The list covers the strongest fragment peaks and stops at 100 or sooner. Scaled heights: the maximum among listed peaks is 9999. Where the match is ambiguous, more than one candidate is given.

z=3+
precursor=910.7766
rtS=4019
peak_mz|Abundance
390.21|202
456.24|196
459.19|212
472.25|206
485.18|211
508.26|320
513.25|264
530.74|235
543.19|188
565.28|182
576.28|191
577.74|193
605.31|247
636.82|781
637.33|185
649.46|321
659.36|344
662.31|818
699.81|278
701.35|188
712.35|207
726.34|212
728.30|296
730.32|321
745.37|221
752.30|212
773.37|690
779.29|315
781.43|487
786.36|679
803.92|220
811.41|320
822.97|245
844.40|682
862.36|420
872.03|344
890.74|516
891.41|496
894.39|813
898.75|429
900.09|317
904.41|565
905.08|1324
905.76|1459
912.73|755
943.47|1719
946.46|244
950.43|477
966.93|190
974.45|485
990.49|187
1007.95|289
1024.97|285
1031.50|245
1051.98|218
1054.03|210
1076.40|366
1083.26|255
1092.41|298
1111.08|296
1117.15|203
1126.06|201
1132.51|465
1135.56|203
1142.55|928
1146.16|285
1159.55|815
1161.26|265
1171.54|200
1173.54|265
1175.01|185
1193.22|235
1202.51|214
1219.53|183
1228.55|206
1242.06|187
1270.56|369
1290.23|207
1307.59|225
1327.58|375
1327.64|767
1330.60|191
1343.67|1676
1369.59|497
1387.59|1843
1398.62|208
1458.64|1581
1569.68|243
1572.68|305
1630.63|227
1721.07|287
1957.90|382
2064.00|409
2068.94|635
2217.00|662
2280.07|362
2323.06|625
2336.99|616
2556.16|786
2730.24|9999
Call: NNRQPYAVSELAGHQTSAE(me)SWGTGR
Estimated confidence: weak, 40%
Other candidates: another sequence or form (weak, 60%)
Observed mass: 2729.308 Da
Annotated peaks: 390.21 y4; 513.25 b4; 576.28 y5; 636.82 b11++; 745.37 a6; 773.37 b6; 844.40 b7; 905.08 p-NH3+++; 943.47 b8; 1051.98 y20-H2O++; 1159.55 b10; 1173.54 y22++; 1330.60 y12; 1343.67 b12; 1369.59 y13-H2O; 1458.64 y14; 1957.90 y19; 2323.06 b21-H2O; 2556.16 b24

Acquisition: Material from Homo sapiens was analysed. The sample: material: esophageal biopsy. Digest: trypsin. Instrument = timsTOF Pro 2.